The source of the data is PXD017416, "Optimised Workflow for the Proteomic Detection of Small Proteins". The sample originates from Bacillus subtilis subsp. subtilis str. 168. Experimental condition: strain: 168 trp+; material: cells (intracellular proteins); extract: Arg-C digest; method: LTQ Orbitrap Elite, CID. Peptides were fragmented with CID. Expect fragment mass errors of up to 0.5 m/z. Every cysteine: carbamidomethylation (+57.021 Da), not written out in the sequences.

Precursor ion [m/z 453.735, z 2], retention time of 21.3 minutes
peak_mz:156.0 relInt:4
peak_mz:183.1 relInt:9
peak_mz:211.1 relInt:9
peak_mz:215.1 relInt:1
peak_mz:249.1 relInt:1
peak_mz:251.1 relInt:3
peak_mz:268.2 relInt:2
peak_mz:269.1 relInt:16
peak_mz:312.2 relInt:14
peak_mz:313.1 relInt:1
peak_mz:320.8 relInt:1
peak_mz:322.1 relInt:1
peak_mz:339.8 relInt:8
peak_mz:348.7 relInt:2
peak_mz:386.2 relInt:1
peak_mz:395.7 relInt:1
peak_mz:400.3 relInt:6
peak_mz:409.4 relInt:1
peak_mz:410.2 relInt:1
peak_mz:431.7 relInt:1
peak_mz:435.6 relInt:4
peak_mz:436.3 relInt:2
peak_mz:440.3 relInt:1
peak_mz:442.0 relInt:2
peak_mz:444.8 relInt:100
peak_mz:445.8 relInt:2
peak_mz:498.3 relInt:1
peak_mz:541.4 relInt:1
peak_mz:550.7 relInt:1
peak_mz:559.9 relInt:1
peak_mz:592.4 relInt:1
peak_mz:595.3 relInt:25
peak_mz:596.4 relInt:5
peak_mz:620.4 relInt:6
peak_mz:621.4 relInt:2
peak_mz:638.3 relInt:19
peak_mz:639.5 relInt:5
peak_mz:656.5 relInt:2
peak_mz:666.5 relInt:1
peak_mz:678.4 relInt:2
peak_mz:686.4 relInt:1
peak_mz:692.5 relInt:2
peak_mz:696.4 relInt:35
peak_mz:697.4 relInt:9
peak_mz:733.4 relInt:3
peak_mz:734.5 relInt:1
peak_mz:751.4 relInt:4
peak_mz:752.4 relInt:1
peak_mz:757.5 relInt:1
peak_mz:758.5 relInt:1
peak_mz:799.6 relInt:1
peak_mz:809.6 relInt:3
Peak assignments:
156.0: y1
183.1: a2
211.1: b2
251.1: y2-H2O
269.1: y2
312.2: b3
339.8: y6-H2O(2+)
348.7: y6(2+)
444.8: parent-H2O(2+)
595.3: y5
596.4: y5 13C
620.4: b6-H2O
638.3: b6
639.5: b6 13C
696.4: y6
697.4: y6 13C
733.4: b7-H2O
751.4: b7
752.4: b7 13C
Candidates:
1) PLTPNDIH: 99%
Formula: C40H63N11O13; Theoretical neutral mass: 905.4607 Da; Share of listed intensity explained: 84%; Species: Bacillus subtilis; Measured neutral mass: 905.455 Da; Residues the ladder does not order: P1-L2, P4-D6